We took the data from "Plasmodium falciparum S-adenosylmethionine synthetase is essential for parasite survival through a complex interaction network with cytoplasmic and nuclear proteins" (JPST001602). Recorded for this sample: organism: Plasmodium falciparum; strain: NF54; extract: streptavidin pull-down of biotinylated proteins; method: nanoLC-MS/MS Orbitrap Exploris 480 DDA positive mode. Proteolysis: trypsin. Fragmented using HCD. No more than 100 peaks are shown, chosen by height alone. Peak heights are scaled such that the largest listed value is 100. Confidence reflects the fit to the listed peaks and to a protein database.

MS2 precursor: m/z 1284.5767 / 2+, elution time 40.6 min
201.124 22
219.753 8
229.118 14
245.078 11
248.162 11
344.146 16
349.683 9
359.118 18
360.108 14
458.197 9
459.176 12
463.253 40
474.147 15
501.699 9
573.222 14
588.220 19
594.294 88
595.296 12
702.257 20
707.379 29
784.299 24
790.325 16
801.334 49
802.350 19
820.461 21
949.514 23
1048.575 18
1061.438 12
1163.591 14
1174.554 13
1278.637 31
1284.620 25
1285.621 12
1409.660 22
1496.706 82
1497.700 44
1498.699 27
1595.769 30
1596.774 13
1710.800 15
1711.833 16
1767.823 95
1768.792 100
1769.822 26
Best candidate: DLDDENVGDVSMDDVELIMSQTK [secure]
Modifications: none; Explained intensity: 73%
Peaks accounted for: y(2)+ at 248.162, y(4)+ at 463.253, y(5)+ at 594.294, y(6)+ at 707.379, y(7)+ at 820.461, y(8)+ at 949.514, y(9)+ at 1048.575, y(10)+ at 1163.591, y(11)+ at 1278.637, y(12)+ at 1409.660, y(13)+ at 1496.706, y(14)+ at 1595.769, y(15)+ at 1710.800, y(16)+ at 1767.823, b(2)+ at 229.118, b(3)+ at 344.146, b(4)+ at 459.176, b(5)+ at 588.220, b(6)+ at 702.257, b(7)+ at 801.334, b(7)-NH3+ at 784.299, a(2)+ at 201.124, internal DE at 245.078, internal DDE at 360.108, internal DDEN at 474.147, y(5)+ iso1 at 595.296, y(13)+ iso1 at 1497.700, y(13)+ iso2 at 1498.699, y(14)+ iso1 at 1596.774